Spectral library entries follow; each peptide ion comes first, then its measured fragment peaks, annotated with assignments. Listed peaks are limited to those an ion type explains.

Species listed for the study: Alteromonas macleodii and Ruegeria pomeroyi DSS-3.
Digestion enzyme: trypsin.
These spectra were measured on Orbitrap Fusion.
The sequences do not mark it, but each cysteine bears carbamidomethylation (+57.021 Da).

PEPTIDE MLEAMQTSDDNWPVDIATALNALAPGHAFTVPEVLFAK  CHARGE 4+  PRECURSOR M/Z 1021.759
m/z = 157.133 | I = 4 | ann = int IA-CO
m/z = 159.092 | I = 65 | ann = imm W
m/z = 169.133 | I = 27 | ann = int PV-CO
m/z = 185.128 | I = 8 | ann = int IA
m/z = 197.128 | I = 14 | ann = int PV
m/z = 201.123 | I = 10 | ann = y2-NH3
m/z = 217.137 | I = 24 | ann = a2
m/z = 218.149 | I = 12 | ann = y2
m/z = 226.119 | I = 7 | ann = int APG
m/z = 227.102 | I = 11 | ann = int PE
m/z = 228.134 | I = 3 | ann = int LN
m/z = 229.117 | I = 3 | ann = int DI
m/z = 243.134 | I = 3 | ann = int LE
m/z = 245.132 | I = 24 | ann = b2
m/z = 292.140 | I = 3 | ann = int PGH
m/z = 299.172 | I = 12 | ann = int ALN
m/z = 312.155 | I = 100 | ann = int PVD
m/z = 314.171 | I = 8 | ann = int LEA
m/z = 326.170 | I = 15 | ann = int VPE
m/z = 332.126 | I = 3 | ann = int EAM
m/z = 363.177 | I = 10 | ann = int APGH
m/z = 365.218 | I = 21 | ann = y3
m/z = 370.208 | I = 12 | ann = int ALNA
m/z = 374.174 | I = 20 | ann = b3
m/z = 425.237 | I = 18 | ann = int PVDI
m/z = 445.212 | I = 23 | ann = b4
m/z = 478.301 | I = 11 | ann = y4
m/z = 496.277 | I = 11 | ann = int PVDIA
m/z = 510.248 | I = 9 | ann = int PGHAF
m/z = 576.252 | I = 10 | ann = b5
m/z = 577.369 | I = 4 | ann = y5
m/z = 597.323 | I = 3 | ann = int PVDIAT
m/z = 704.309 | I = 10 | ann = b6
m/z = 756.915 | I = 35 | ann = y14 2+
m/z = 757.415 | I = 36 | ann = y14 2+ 13C
m/z = 792.436 | I = 17 | ann = y15 2+
m/z = 803.465 | I = 50 | ann = y7
m/z = 805.355 | I = 9 | ann = b7
m/z = 848.977 | I = 4 | ann = y16 2+
m/z = 902.538 | I = 3 | ann = y8
m/z = 941.512 | I = 15 | ann = y18 2+
m/z = 998.048 | I = 16 | ann = y19 2+
m/z = 1003.582 | I = 10 | ann = y9
m/z = 1033.574 | I = 4 | ann = y20 2+
m/z = 1084.099 | I = 14 | ann = y21 2+
m/z = 1119.610 | I = 11 | ann = y22 2+
m/z = 1120.120 | I = 21 | ann = y22 2+ 13C
m/z = 1122.439 | I = 4 | ann = b10
m/z = 1150.643 | I = 20 | ann = y10
m/z = 1221.690 | I = 15 | ann = y11
m/z = 1233.665 | I = 8 | ann = y24 2+
m/z = 1236.486 | I = 12 | ann = b11
m/z = 1322.716 | I = 3 | ann = y26-H2O 2+
m/z = 1331.741 | I = 10 | ann = y26 2+
m/z = 1358.739 | I = 4 | ann = y12
m/z = 1404.554 | I = 8 | ann = b12-H2O
m/z = 1422.566 | I = 40 | ann = b12
m/z = 1512.814 | I = 60 | ann = y14
m/z = 1583.853 | I = 16 | ann = y15
m/z = 1696.939 | I = 4 | ann = y16
Confidence in the match: 99%

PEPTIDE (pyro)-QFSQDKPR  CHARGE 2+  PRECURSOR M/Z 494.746
m/z = 157.108 | I = 4 | ann = y1-H2O
m/z = 158.092 | I = 8 | ann = y1-NH3
m/z = 175.119 | I = 68 | ann = y1
m/z = 198.087 | I = 8 | ann = int SQ-H2O
m/z = 216.098 | I = 22 | ann = int SQ
m/z = 231.113 | I = 61 | ann = a2
m/z = 244.092 | I = 12 | ann = int QD
m/z = 244.129 | I = 7 | ann = int DK
m/z = 254.159 | I = 4 | ann = y2-H2O
m/z = 255.145 | I = 12 | ann = y2-NH3
m/z = 259.108 | I = 19 | ann = b2
m/z = 272.171 | I = 100 | ann = y2
m/z = 313.174 | I = 12 | ann = y5-H2O 2+
m/z = 313.667 | I = 21 | ann = y5-NH3 2+
m/z = 318.144 | I = 4 | ann = a3
m/z = 328.129 | I = 6 | ann = b3-H2O
m/z = 331.125 | I = 11 | ann = int SQD
m/z = 345.155 | I = 13 | ann = int FSQ-H2O
m/z = 346.138 | I = 16 | ann = b3
m/z = 357.179 | I = 7 | ann = y6-NH3 2+
m/z = 363.165 | I = 8 | ann = int FSQ
m/z = 365.695 | I = 25 | ann = y6 2+
m/z = 383.240 | I = 4 | ann = y3-NH3
m/z = 400.267 | I = 73 | ann = y3
m/z = 456.188 | I = 4 | ann = b4-H2O
m/z = 485.736 | I = 8 | ann = precursor-H2O 2+
m/z = 486.234 | I = 10 | ann = precursor-NH3 2+
m/z = 497.287 | I = 4 | ann = y4-H2O
m/z = 498.272 | I = 6 | ann = y4-NH3
m/z = 515.294 | I = 62 | ann = y4
m/z = 626.326 | I = 19 | ann = y5-NH3
m/z = 643.351 | I = 20 | ann = y5
m/z = 713.357 | I = 13 | ann = y6-NH3
m/z = 730.383 | I = 26 | ann = y6
Confidence in the match: 99%

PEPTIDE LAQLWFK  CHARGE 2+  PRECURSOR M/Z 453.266
m/z = 157.133 | I = 100 | ann = a2
m/z = 159.091 | I = 50 | ann = imm W
m/z = 185.128 | I = 46 | ann = b2
m/z = 200.103 | I = 41 | ann = int AQ
m/z = 214.154 | I = 16 | ann = int QL-CO
m/z = 242.149 | I = 24 | ann = int QL
m/z = 272.175 | I = 11 | ann = int LW-CO
m/z = 276.170 | I = 12 | ann = y2-H2O
m/z = 285.192 | I = 2 | ann = a3
m/z = 294.181 | I = 87 | ann = y2
m/z = 296.159 | I = 3 | ann = b3-NH3
m/z = 300.170 | I = 28 | ann = int LW
m/z = 306.159 | I = 18 | ann = int WF-CO
m/z = 313.186 | I = 55 | ann = b3
m/z = 334.154 | I = 11 | ann = int WF
m/z = 426.270 | I = 2 | ann = b4
m/z = 428.229 | I = 24 | ann = int QLW
m/z = 447.238 | I = 5 | ann = int LWF
m/z = 463.233 | I = 5 | ann = y3-NH3
m/z = 480.260 | I = 71 | ann = y3
m/z = 499.265 | I = 15 | ann = int AQLW
m/z = 575.296 | I = 7 | ann = int QLWF
m/z = 593.344 | I = 47 | ann = y4
m/z = 704.378 | I = 53 | ann = y5-NH3
m/z = 721.401 | I = 41 | ann = y5
m/z = 775.413 | I = 7 | ann = y6-NH3
m/z = 792.439 | I = 81 | ann = y6
Confidence in the match: 99%

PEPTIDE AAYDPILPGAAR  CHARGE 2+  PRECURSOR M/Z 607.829
m/z = 175.119 | I = 14 | ann = y1
m/z = 226.118 | I = 6 | ann = int PGA
m/z = 246.154 | I = 3 | ann = y2
m/z = 297.155 | I = 3 | ann = int PGAA
m/z = 306.144 | I = 5 | ann = b3
m/z = 324.228 | I = 9 | ann = int PIL
m/z = 326.170 | I = 7 | ann = int DPI
m/z = 350.134 | I = 7 | ann = int AYD
m/z = 374.215 | I = 3 | ann = y4
m/z = 397.747 | I = 15 | ann = y8 2+
m/z = 421.171 | I = 7 | ann = b4
m/z = 454.240 | I = 8 | ann = y5-NH3
m/z = 471.267 | I = 68 | ann = y5
m/z = 489.233 | I = 3 | ann = int YDPI
m/z = 584.350 | I = 28 | ann = y6
m/z = 631.313 | I = 8 | ann = b6
m/z = 697.433 | I = 10 | ann = y7
m/z = 744.397 | I = 9 | ann = b7
m/z = 794.487 | I = 100 | ann = y8
m/z = 909.513 | I = 15 | ann = y9
Confidence in the match: 99%